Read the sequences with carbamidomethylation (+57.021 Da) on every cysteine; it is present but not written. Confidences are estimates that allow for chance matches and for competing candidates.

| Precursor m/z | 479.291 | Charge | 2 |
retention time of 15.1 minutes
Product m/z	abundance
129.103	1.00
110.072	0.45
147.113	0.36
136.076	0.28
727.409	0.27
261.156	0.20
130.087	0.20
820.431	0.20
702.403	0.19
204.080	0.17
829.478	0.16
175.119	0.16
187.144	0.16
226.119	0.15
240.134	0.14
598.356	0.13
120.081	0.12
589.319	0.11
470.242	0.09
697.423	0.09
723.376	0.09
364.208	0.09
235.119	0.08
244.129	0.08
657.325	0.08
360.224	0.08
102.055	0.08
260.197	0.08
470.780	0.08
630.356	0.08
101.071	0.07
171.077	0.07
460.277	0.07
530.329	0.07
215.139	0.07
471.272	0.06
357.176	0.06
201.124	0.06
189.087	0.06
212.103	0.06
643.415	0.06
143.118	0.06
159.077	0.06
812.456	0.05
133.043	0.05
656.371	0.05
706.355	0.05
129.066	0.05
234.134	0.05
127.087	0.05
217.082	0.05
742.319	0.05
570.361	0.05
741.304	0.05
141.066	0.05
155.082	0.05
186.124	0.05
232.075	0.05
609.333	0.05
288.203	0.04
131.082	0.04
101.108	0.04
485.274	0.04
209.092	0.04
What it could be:
* KGELGIVNK 99%
Modifications: none | Chemical formula: C42H76N12O13 | Intensity explained: 40% | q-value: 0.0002 | Protein: 3'(2'),5'-bisphosphate nucleotidase 1 (LOC116294407, A0A6P8HZ38) | Position in protein: 32-40 | Observed mass: 956.567 Da | Residues whose order the peaks leave open: none
Annotated peaks: y1 +K at 147.11 | y2 +N at 261.16 | y3 +V at 360.22 | y5 +GI at 530.33 | y6 +L at 643.42 | y8 +GE at 829.48 | b2 +KG at 186.12 | b5 +ELG at 485.27 | b6 +I at 598.36 | b7 +V at 697.42 | y1-H2O at 129.10 | y1-NH3 at 130.09 | y2-NH3 at 244.13 | y8-NH3 at 812.46 | b5-H2O 2+ at 234.13 | a1 at 101.11 | a6 at 570.36 | parent-NH3 2+ at 470.78 | internal-GELG at 357.18 | imm. E at 102.06

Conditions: Organism: Actinia fragacea. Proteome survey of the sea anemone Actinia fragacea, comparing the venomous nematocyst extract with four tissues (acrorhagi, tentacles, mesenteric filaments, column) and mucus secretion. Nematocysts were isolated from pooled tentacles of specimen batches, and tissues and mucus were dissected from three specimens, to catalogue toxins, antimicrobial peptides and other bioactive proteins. The sample: extract: SDT buffer protein extract, trypsin digest. Peptides were generated by digestion with trypsin. Note that the data were acquired on Q Exactive HF with HCD fragmentation.